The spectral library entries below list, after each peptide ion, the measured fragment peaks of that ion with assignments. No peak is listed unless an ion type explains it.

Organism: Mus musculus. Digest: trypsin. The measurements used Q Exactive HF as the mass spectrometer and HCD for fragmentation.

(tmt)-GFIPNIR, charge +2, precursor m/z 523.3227
120.08 : 0.148 = Imm-F
157.11 : 0.025 = y1-H2O
158.09 : 0.187 = y1-NH3
175.12 : 0.622 = y1
184.11 : 0.071 = internal PN-CO
200.14 : 0.061 = internal NI-CO
212.10 : 0.557 = internal PN
228.13 : 0.045 = internal NI
230.17 : 0.219 = tag ion
259.20 : 0.049 = a1
271.18 : 0.154 = y2-NH3
287.19 : 0.194 = b1
288.20 : 0.097 = y2
325.19 : 0.233 = internal IPN
385.22 : 0.110 = y3-NH3
402.25 : 0.026 = y3
406.26 : 0.363 = a2
434.26 : 1.000 = b2
482.27 : 0.449 = y4-NH3
499.30 : 0.313 = y4
519.35 : 0.303 = a3
547.34 : 0.952 = b3
595.36 : 0.024 = y5-NH3
612.38 : 0.046 = y5
730.44 : 0.080 = a5
758.44 : 0.271 = b5
Confidence in the match: 0.99

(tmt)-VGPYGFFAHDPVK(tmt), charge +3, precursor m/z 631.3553
120.08 : 1.000 = Imm-F
136.08 : 0.019 = Imm-Y
181.11 : 0.133 = internal AH-CO
209.10 : 0.080 = internal AH
213.09 : 0.013 = internal DP
225.10 : 0.012 = internal HD-CO
230.17 : 0.520 = tag ion
253.09 : 0.297 = internal HD
301.24 : 0.101 = a1
318.14 : 0.020 = internal GPY
324.13 : 0.081 = internal AHD
329.24 : 0.156 = b1
356.17 : 0.013 = internal FAH
358.26 : 0.016 = a2
359.25 : 0.016 = y1-NH3
376.27 : 0.470 = y1
386.26 : 0.168 = b2
475.34 : 0.138 = y2
483.31 : 0.013 = b3
554.39 : 0.014 = y3-H2O
572.40 : 0.908 = y3
618.38 : 0.089 = a4
646.38 : 0.082 = b4
669.41 : 0.024 = y4-H2O
675.40 : 0.025 = a5
687.42 : 0.101 = y4
703.40 : 0.460 = b5
822.47 : 0.214 = a6
850.47 : 0.416 = b6
969.54 : 0.146 = a7
997.53 : 0.224 = b7
1040.57 : 0.069 = a8
1068.57 : 0.140 = b8
Confidence in the match: 0.99